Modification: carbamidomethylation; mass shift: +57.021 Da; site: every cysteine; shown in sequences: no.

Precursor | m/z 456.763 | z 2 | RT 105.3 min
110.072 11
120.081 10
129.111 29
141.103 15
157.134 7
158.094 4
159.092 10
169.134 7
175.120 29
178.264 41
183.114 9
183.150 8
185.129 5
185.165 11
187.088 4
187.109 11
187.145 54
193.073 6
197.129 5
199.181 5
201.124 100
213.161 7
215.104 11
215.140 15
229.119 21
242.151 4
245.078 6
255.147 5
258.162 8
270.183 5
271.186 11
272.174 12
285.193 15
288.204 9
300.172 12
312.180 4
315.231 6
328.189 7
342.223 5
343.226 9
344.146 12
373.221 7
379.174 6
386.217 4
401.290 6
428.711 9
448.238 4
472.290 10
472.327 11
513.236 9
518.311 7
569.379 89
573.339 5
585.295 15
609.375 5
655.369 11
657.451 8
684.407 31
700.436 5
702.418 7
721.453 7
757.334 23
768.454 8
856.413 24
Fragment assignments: 175.120 y1; 288.204 y2; 401.290 y3; 472.327 y4; 569.379 y5; 285.193 y5++; 684.407 y6; 229.119 b2; 344.146 b3; 158.094 y1-NH3; 201.124 a2
Likeliest peptide: DIDPALLR (firm, 99%)
Mods: none
Molecular formula: C40H69N11O13
Calculated monoisotopic mass: 911.5076 Da
Explained intensity: 37%
Protein match: Sulfite reductase, beta subunit (Hemoprotein) protein (cobG, Q2JZY8)
Measured neutral mass: 911.511 Da
Stretches of unproven order: D1-I2

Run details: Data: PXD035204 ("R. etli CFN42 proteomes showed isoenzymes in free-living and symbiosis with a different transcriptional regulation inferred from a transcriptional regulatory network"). The origin of the sample is Rhizobium etli CFN 42. Sample details: strain: CFN42; material: bacteroids from root nodules; setting: symbiosis with Phaseolus vulgaris; time: 18 days post-inoculation. Digested with trypsin. Fragment spectra were generated by HCD and measured on LTQ.